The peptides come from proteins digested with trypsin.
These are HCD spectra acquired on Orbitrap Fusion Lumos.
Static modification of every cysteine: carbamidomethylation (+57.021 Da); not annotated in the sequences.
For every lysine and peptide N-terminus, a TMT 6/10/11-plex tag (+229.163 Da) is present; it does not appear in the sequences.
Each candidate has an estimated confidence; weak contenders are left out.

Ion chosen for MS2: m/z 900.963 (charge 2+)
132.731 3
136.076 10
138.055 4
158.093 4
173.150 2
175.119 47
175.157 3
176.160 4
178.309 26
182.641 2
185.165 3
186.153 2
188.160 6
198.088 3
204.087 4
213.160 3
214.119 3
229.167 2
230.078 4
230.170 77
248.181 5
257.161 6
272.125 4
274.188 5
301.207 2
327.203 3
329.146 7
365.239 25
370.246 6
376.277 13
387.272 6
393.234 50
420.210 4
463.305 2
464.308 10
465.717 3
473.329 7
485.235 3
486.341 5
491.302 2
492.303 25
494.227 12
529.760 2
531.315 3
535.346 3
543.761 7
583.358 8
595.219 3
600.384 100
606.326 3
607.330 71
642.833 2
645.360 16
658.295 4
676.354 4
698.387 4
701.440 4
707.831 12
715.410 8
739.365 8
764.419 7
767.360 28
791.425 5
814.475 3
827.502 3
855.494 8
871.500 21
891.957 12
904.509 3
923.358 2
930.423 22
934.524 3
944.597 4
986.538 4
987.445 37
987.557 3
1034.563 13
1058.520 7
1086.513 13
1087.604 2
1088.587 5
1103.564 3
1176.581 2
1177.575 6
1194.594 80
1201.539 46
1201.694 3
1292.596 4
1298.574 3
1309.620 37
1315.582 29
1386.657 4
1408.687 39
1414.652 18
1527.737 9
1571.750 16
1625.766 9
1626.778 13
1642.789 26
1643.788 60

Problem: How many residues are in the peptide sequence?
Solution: Number of residues: 13.

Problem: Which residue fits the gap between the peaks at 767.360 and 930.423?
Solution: The gap amounts to 163.063; the matching residue is tyrosine (Y) at residue mass 163.063.

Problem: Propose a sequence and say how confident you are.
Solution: YVDCYGVDNVLVR (0.99)

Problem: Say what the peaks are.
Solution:
y5	600.384
y10	1194.594
whole tag	230.170
b3	607.330
b1	393.234
y1	175.119
b8	1201.539
y12	1408.687
y11	1309.620
b6	987.445
b9	1315.582
b4	767.360
a1	365.239
b2	492.303
b5	930.423
y8	871.500
b10	1414.652
b7	1086.513
y9	1034.563
prec-H2O^2	891.957
imm(Y)	136.076
a2	464.308
b11	1527.737
y6	715.410
a4	739.365
y5-NH3	583.358
a7	1058.520
int(VDN)	329.146
y3-NH3	370.246
y2-NH3	257.161
y3	387.272
y10-NH3	1177.575
y4	486.341
y2	274.188
int(DN)	230.078
a10	1386.657
int(GVD)	272.125
y1-NH3	158.093
y6-NH3	698.387
y11-NH3	1292.596
int(VL-CO)	185.165
int(VL)	213.160
y7	814.475
int(NV)	214.119
int(NVL)	327.203
y10-H2O	1176.581

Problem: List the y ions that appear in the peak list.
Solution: y1, y2, y3, y4, y5, y6, y7, y8, y9, y10, y11 and y12.

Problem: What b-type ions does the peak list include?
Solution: b1, b2, b3, b4, b5, b6, b7, b8, b9, b10 and b11.